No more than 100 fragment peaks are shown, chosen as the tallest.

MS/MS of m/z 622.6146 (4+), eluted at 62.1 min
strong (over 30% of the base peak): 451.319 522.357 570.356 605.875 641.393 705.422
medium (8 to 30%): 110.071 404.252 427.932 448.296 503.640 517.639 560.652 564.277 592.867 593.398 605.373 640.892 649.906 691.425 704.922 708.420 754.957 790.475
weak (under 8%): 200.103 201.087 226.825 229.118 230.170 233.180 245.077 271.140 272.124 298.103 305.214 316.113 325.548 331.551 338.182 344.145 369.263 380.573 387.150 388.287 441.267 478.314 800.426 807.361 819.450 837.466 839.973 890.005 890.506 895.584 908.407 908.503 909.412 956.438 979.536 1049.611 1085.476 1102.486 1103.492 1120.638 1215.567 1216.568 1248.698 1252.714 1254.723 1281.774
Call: (tmtpro)-K(tmtpro)GTPFAAQVAAEDAAK(tmtpro) (confidence 0.99)
Modifications: a TMTpro tag on the N-terminus, a TMTpro tag on K1 and a TMTpro tag on K16
Calculated monoisotopic mass: 2486.4315 Da
Precursor error: -0.9 ppm
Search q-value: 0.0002
Source protein: Small ribosomal subunit protein uS11 (rpsK, Q6MJ34)
Position in protein: 58-73
Species: Bdellovibrio bacteriovorus
Precursor neutral mass: 2486.429 Da
Residues the ladder does not order: G2-T3, P4-F5
Assignments: 200.103 -> int(AQ); 201.087 -> int(AE); 245.077 -> int(ED); 271.140 -> int(AAQ); 272.124 -> int(AAE); 298.103 -> int(AED-18); 305.214 -> cleaved tag; 316.113 -> int(AED); 369.263 -> b1^2; 387.150 -> int(AAED); 448.296 -> b3^2; 451.319 -> y1; 522.357 -> y2; 570.356 -> b5^2; 593.398 -> y3; 605.875 -> b6^2; 641.393 -> b7^2; 705.422 -> b8^2; 708.420 -> y4; 754.957 -> b9^2; 790.475 -> b10^2; 819.450 -> y5-18; 837.466 -> y5; 895.584 -> b3; 908.503 -> y6; 979.536 -> y7; 1281.774 -> b7
Looks chimeric with: (tmtpro)-K(tmtpro)FAQTHIDEVIIGHTNEPEYR [z=5] - 338.182 -> y2; 564.277 -> y4; 807.361 -> y6; 908.407 -> y7; 1102.486 -> y9; 1215.567 -> y10

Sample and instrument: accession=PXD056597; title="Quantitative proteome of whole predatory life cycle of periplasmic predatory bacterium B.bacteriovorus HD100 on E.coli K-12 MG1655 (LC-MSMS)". Source organism: Bdellovibrio bacteriovorus HD100. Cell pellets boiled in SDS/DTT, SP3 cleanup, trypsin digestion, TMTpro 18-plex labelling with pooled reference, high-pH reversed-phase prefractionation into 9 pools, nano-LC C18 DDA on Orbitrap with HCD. For digestion, trypsin was used. The spectra were recorded on Orbitrap Fusion Lumos.